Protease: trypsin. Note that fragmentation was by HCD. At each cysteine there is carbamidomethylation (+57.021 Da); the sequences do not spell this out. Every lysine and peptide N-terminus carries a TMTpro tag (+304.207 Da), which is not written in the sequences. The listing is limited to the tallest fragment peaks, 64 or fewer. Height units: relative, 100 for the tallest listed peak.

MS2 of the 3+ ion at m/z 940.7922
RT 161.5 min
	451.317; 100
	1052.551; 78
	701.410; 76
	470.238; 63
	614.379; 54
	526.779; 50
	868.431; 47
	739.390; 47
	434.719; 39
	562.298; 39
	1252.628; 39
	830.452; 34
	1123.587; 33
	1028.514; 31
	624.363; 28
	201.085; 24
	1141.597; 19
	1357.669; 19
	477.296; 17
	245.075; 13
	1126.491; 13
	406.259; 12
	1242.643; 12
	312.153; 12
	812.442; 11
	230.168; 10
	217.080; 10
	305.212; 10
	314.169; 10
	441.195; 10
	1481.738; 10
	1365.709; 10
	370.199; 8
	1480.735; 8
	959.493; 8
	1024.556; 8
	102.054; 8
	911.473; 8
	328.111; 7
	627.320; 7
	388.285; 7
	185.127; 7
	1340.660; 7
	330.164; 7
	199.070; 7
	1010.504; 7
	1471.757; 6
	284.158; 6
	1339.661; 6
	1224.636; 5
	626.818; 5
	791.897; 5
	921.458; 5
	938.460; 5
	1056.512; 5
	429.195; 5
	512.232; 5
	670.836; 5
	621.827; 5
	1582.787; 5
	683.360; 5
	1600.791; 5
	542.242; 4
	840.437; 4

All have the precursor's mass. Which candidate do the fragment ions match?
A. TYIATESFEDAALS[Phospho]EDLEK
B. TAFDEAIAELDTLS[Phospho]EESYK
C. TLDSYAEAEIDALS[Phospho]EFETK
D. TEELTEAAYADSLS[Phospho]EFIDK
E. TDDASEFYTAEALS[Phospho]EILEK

Answer: B (TAFDEAIAELDTLS[Phospho]EESYK).

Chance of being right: 0.99
Labelled peaks:
y_1	451.317
y_2	614.379
y_3	701.410
y_4	830.452
y_5	959.493
y_6	1126.491
b_1	406.259
b_2	477.296
b_3	624.363
b_4	739.390
b_5	868.431
b_7	1052.551
b_8	1123.587
b_9	1252.628
b_10	1365.709
b_11	1480.735
y_4-H2O	812.442
y_6-H3PO4	1028.514
y_7-H3PO4	1141.597
y_8-H3PO4	1242.643
y_8-H3PO4 2+	621.827
y_9-H3PO4	1357.669
b_6-H2O	921.458
a_5	840.437
a_7	1024.556
a_9	1224.636
internal AI	185.127
internal DT-H2O	199.070
internal EA	201.085
internal DT	217.080
internal DE	245.075
internal LDT-H2O	312.153
internal EAI	314.169
internal LDT	330.164
internal DEAI	429.195
Imm-E	102.054
whole tag	305.212
b_11 M+1	1481.738